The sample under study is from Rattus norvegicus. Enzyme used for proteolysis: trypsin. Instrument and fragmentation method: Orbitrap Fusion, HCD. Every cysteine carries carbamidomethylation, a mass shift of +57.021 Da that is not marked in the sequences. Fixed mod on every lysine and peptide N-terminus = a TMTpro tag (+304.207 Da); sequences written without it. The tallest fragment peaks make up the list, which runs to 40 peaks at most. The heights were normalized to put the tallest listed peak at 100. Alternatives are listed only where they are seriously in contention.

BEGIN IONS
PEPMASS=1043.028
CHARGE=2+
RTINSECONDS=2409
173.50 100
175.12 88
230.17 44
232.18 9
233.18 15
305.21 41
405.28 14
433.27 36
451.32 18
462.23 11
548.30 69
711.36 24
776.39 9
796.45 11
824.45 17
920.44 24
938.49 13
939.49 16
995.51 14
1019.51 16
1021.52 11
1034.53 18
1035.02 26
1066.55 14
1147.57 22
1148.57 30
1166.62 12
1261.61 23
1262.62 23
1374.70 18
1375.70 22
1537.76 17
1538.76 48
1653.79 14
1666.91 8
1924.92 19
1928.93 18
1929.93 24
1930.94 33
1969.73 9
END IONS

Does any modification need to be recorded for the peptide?
No modification to report.

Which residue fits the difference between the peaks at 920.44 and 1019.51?
Gap 99.07: valine (V), residue mass 99.07.

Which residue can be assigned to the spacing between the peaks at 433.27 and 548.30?
Delta = 115.03; match: aspartate (D) (residue mass 115.03).

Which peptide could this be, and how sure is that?
QDYLNGAVSGSVQATDR, probability 0.99

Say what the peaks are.
175.12: y1
462.23: y4
776.39: y7
920.44: y9
1019.51: y10
1147.57: y12
1261.61: y13
1374.70: y14
1537.76: y15
433.27: b1
548.30: b2
711.36: b3
824.45: b4
938.49: b5
995.51: b6
1066.55: b7
405.28: a1
796.45: a4
1034.53: p-NH3^2+
305.21: whole tag
939.49: b5 13C
1035.02: p-NH3^2+ 13C
1148.57: y12 13C
1262.62: y13 13C
1375.70: y14 13C

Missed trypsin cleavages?
No missed cleavages.

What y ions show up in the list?
y1, y4, y7, y9, y10, y12, y13, y14 and y15.